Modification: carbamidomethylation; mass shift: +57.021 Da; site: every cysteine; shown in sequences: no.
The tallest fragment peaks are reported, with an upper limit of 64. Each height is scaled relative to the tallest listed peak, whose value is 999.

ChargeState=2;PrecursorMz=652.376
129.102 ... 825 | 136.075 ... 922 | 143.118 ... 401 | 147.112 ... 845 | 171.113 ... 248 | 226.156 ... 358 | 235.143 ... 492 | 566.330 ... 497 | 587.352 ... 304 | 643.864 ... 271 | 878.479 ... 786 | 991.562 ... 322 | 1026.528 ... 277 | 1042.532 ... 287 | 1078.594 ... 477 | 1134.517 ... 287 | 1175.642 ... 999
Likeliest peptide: KPSISITTESLK
Est. probability: 90%
PTMs: none; Calculated monoisotopic mass: 1302.7395 Da; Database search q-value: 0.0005; Protein: Apoptotic chromatin condensation inducer in the nucleus (ACIN1, Q9UKV3); Residues: 861-872; Species: Homo sapiens; Precursor neutral mass: 1302.737 Da; Order not fixed by the main ion series: S5-L11
Peaks accounted for: 129.102 is y1-H2O, 147.112 is y1, 226.156 is b2, 643.864 is p-NH3++, 878.479 is y8, 991.562 is y9, 1078.594 is y10, 1175.642 is y11

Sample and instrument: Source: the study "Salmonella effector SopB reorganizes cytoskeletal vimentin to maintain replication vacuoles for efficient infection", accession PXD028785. Organism of origin: Homo sapiens. Experimental condition: material: cell lysate; extract: anti-vimentin immunoprecipitation. Enzymatic digestion was performed using trypsin. Instrument = Q Exactive HF; fragmentation = HCD.